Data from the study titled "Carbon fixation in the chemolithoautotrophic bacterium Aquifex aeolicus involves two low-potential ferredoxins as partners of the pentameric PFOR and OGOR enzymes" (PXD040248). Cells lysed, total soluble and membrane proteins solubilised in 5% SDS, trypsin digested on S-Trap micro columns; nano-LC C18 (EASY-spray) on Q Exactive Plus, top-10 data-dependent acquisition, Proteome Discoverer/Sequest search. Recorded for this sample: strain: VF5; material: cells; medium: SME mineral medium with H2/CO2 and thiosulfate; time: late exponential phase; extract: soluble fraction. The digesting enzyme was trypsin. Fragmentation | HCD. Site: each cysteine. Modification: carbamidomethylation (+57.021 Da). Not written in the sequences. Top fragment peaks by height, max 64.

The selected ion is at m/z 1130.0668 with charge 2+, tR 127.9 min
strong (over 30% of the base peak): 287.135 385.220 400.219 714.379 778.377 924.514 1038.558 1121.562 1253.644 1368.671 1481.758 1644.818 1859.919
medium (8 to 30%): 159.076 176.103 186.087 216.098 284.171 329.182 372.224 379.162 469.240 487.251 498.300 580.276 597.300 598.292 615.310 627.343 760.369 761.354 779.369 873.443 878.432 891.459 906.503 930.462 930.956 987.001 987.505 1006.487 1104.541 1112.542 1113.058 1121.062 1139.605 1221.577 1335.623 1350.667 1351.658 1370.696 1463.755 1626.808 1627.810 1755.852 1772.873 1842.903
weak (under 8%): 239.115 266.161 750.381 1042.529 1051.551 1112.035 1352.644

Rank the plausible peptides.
{"TGQLSQYLDNTNPLSELTHK": "99%"}

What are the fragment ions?
y2 = 284.171, y3 = 385.220, y4 = 498.300, y5 = 627.343, y6 = 714.379, y8 = 924.514, y9 = 1038.558, y10 = 1139.605, y11 = 1253.644, y12 = 1368.671, y13 = 1481.758, y14 = 1644.818, y15 = 1772.873, y16 = 1859.919, y16 2+ = 930.462, y17 2+ = 987.001, b2 = 159.076, b3 = 287.135, b4 = 400.219, b5 = 487.251, b6 = 615.310, b7 = 778.377, b8 = 891.459, b9 = 1006.487, b11 = 1221.577, b12 = 1335.623, y2-H2O = 266.161, y8-H2O = 906.503, y12-H2O = 1350.667, y12-NH3 = 1351.658, y13-H2O = 1463.755, y14-H2O = 1626.808, y14-NH3 = 1627.810, y15-NH3 = 1755.852, y15-NH3 2+ = 878.432, y16-NH3 = 1842.903, y18-NH3 2+ = 1042.529, b5-H2O = 469.240, b6-H2O = 597.300, b6-NH3 = 598.292, b7-H2O = 760.369, b7-NH3 = 761.354, b8-H2O = 873.443, a4 = 372.224, a7 = 750.381, precursor-H2O 2+ = 1121.062, precursor-NH3 2+ = 1121.562, internal GQ = 186.087, internal SQ = 216.098, internal TH = 239.115, internal QLS = 329.182, internal SQY = 379.162, y16 2+ M+1 = 930.956, y17 2+ M+1 = 987.505

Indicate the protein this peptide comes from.
DNA-directed RNA polymerase subunit beta (rpoB, O67762), residues 590 to 609.

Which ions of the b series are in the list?
b2, b3, b4, b5, b6, b7, b8, b9, b11 and b12.